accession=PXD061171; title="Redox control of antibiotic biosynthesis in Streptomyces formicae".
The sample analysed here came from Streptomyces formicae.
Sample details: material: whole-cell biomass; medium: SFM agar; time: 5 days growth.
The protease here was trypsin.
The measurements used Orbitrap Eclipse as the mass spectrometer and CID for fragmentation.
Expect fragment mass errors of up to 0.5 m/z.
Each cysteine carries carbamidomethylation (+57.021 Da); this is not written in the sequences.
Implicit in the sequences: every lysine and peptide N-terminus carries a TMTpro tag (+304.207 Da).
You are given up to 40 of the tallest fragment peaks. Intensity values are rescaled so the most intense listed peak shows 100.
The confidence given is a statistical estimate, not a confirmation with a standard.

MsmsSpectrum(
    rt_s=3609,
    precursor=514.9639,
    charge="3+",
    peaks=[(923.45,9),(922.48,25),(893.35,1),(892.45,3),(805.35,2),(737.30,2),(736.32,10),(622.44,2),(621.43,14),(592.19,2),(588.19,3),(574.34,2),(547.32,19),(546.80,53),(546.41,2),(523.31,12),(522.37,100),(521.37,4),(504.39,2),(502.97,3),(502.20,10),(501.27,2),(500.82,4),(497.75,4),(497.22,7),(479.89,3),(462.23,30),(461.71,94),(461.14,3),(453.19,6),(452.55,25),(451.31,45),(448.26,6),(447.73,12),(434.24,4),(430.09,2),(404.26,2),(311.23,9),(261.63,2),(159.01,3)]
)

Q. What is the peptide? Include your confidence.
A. ESASGWVAK
Confidence in the match: 0.99

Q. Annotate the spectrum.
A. 159.01 = imm W, 311.23 = y3^2, 434.24 = b1, 451.31 = y1, 461.71 = b6^2, 502.20 = b7-H2O^2, 504.39 = y2-H2O, 521.37 = b2, 522.37 = y2, 523.31 = y2+i, 546.41 = y8-H2O^2, 546.80 = b8^2, 592.19 = b3, 621.43 = y3, 622.44 = y3+i, 736.32 = b5, 737.30 = b5+i, 922.48 = b6, 923.45 = b6+i

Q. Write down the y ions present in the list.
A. y1, y2 and y3.